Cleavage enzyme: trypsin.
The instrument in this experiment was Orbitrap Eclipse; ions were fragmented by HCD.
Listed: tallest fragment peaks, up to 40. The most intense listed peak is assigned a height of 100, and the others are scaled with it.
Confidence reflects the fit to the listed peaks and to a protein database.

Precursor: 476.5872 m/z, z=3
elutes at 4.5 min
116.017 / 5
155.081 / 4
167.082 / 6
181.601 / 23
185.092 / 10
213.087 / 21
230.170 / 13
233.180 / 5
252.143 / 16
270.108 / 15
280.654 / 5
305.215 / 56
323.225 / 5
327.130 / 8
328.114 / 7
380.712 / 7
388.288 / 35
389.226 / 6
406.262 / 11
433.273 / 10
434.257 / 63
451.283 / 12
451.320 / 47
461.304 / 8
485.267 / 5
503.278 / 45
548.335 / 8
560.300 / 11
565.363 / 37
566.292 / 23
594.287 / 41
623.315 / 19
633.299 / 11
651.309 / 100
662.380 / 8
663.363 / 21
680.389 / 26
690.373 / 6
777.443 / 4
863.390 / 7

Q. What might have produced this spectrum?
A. {"(tmtpro)-EC(cam)GPDNK(tmtpro)": "99%"}

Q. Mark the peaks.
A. 451.320 (y1 +K(tmtpro)) | 565.363 (y2 +N) | 680.389 (y3 +D) | 777.443 (y4 +P) | 389.226 (y4++) | 434.257 (b1 +(tmtpro)-E) | 594.287 (b2 +C(cam)) | 651.309 (b3 +G) | 863.390 (b5 +PD) | 548.335 (y2-NH3) | 662.380 (y3-H2O) | 663.363 (y3-NH3) | 380.712 (y4-NH3++) | 633.299 (b3-H2O) | 406.262 (a1) | 566.292 (a2) | 623.315 (a3) | 155.081 (int(GP)) | 185.092 (int(PD-CO)) | 213.087 (int(PD)) | 270.108 (int(GPD)) | 327.130 (int(PDN)) | 305.215 (cleaved tag)

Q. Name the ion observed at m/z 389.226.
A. The ion y4++ gives the peak at m/z 389.226; it corresponds to the last 4 residues (PDNK), charge 2+.